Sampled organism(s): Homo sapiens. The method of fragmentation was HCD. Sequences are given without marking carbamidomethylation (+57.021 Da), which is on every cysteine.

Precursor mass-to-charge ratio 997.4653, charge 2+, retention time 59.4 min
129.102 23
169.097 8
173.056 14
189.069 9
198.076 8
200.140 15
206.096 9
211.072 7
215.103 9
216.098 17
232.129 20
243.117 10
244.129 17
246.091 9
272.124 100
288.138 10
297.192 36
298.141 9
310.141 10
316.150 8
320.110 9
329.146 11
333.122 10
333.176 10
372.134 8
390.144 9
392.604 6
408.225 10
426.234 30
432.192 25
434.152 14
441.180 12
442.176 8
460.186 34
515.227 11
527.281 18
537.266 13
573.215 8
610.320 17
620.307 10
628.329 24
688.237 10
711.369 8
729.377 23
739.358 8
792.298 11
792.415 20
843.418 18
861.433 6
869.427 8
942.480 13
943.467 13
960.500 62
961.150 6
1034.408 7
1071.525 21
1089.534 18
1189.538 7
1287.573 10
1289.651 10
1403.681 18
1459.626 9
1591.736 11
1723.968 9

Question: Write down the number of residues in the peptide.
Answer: 19 amino acid residues.

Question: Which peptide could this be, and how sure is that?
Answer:
  DGVMGMNSIEPAKETTTNV (secure, 99%)

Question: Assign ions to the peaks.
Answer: 169.097 [int PA]; 173.056 [b2]; 189.069 [int MG]; 200.140 [int AK]; 215.103 [y2-NH3]; 216.098 [int TN]; 232.129 [y2]; 244.129 [a3]; 246.091 [int MN]; 272.124 [b3]; 288.138 [int GVM]; 297.192 [int PAK]; 298.141 [int EPA]; 316.150 [y3-NH3]; 320.110 [int MGM]; 333.122 [int MNS]; 333.176 [y3]; 390.144 [int GMNS]; 426.234 [int EPAK]; 432.192 [a5]; 434.152 [int MGMN]; 442.176 [b5-H2O]; 460.186 [b5]; 527.281 [int PAKET]; 573.215 [b6-H2O]; 628.329 [int PAKETT]; 688.237 [b7-NH3]; 792.298 [b8]; 792.415 [y7]; 942.480 [y9-H2O]; 943.467 [y9-NH3]; 960.500 [y9]; 1071.525 [y10-H2O]; 1089.534 [y10]; 1289.651 [y12]; 1403.681 [y13]

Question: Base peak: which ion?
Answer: m/z 272.124, ion b3, the first 3 residues (DGV), charge 1+.

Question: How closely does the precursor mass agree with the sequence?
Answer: From the calculated m/z, 997.4639, an error of +1.4 ppm follows.

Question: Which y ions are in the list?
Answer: y2, y3, y7, y9, y10, y12 and y13.

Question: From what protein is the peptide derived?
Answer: Solute carrier family 2, facilitated glucose transporter member 14 (SLC2A14, Q8TDB8), residues 502 to 520.